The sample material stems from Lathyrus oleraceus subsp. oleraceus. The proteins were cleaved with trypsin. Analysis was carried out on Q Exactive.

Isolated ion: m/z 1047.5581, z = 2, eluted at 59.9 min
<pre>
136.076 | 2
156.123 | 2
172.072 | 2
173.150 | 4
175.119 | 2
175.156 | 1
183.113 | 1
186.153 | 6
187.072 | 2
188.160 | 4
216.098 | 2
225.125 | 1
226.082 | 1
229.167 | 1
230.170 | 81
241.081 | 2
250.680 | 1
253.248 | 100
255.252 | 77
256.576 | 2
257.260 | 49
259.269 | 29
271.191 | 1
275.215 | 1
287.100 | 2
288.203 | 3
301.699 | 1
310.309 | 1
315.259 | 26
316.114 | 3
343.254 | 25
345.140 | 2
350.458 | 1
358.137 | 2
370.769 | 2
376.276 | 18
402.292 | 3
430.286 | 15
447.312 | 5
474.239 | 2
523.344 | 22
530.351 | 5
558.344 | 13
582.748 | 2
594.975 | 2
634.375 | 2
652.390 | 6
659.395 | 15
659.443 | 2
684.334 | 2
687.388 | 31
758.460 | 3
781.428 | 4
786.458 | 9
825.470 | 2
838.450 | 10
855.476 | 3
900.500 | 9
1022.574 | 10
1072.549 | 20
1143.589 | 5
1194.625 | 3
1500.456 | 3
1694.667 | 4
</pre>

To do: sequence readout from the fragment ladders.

At charge 2+, a precursor m/z of 1047.5581 gives a neutral mass of 2093.102 Da.

The y series goes from the C-terminus, and its starting value is water plus a proton (19.018):
y1 376.276: +357.258 = K(+229.16)
y2 523.344: +147.068 = F
y3 652.390: +129.046 = E
y4 781.428: +129.038 = E
y5 838.450: +57.022 = G
y7 1022.574: +184.124 = possibly A + L/I (order not shown)
y9 1194.625: +172.051 = possibly D + G (order not shown)
Interval from the last y ion to the full peptide (MH+): 899.48 = an unassigned stretch

b ladder, starting at 1.007 for a proton, read from the N-terminus:
b1 343.254: +342.247 = L/I with the terminal +229.16
b2 430.286: +87.032 = S
b3 558.344: +128.058 = Q
b4 687.388: +129.044 = E
b5 786.458: +99.070 = V
b6 900.500: +114.042 = N
b8 1072.549: +172.049 = possibly D + G (order not shown)
b9 1143.589: +71.040 = A

Between the cleavages of b 1143.589 and y 838.450, by the precursor mass: 113.08 = L/I

The steps fix (+229.16)-LSQEVN(172.049 Da)ALGEEFK(+229.16), where a mass stands for residues that they leave open. Read L as L or I.

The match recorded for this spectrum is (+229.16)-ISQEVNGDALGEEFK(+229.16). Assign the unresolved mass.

GD accounts for the 172.049 gap (calc. 172.048).
Its calculated mass is 2093.105 Da, and the precursor gives 2093.102.

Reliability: 99%
Annotation: 376.276 is y1+; 523.344 is y2+; 652.390 is y3+; 781.428 is y4+; 838.450 is y5+; 1022.574 is y7+; 1194.625 is y9+; 343.254 is b1+; 430.286 is b2+; 558.344 is b3+; 687.388 is b4+; 786.458 is b5+; 900.500 is b6+; 1072.549 is b8+; 1143.589 is b9+; 634.375 is y3-H2O+; 315.259 is a1+; 402.292 is a2+; 530.351 is a3+; 659.395 is a4+; 758.460 is a5+; 287.100 is internal NGD; 316.114 is internal GEE; 345.140 is internal SQE; 358.137 is internal NGDA; 230.170 is tag ion